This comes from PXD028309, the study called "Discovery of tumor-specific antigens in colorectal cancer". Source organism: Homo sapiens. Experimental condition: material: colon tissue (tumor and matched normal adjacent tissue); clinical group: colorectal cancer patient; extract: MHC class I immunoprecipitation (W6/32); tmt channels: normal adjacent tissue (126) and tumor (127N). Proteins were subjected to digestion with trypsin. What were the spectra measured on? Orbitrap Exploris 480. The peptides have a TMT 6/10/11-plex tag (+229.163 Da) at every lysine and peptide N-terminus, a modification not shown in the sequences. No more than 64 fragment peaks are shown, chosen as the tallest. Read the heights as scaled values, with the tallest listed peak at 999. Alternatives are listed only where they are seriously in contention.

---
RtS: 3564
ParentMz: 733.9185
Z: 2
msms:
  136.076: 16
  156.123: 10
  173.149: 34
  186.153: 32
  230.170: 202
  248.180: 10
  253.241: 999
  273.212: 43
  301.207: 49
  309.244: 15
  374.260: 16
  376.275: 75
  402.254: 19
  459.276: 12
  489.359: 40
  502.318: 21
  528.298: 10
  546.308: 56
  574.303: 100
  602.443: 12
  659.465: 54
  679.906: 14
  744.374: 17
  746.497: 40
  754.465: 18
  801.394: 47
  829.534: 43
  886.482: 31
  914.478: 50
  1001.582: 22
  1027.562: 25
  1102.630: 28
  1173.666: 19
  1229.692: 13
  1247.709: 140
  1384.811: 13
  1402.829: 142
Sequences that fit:
* ATGDM(ox)SGLLK 0.99
Formula: C57[13C]8H113N13[15N]2O20S | Calculated mass: 1465.8216 Da | Share of listed intensity explained: 38% | Bonds covered: 9 of 9 | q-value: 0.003 | Organism: Homo sapiens | Neutral mass: 1465.822 Da | Cleavage: one end was not made by the enzyme
What each peak is: y1 = 376.275, y2 = 489.359, y3 = 602.443, y4 = 659.465, y5 = 746.497, b1 = 301.207, b2 = 402.254, b3 = 459.276, b4 = 574.303, y6-CH4SO = 829.534, y8-CH4SO = 1001.582, y9-CH4SO = 1102.630, b6-CH4SO = 744.374, b7-CH4SO = 801.394, b8-CH4SO = 914.478, b9-CH4SO = 1027.562, a1 = 273.212, a2 = 374.260, a4 = 546.308, cleaved tag = 230.170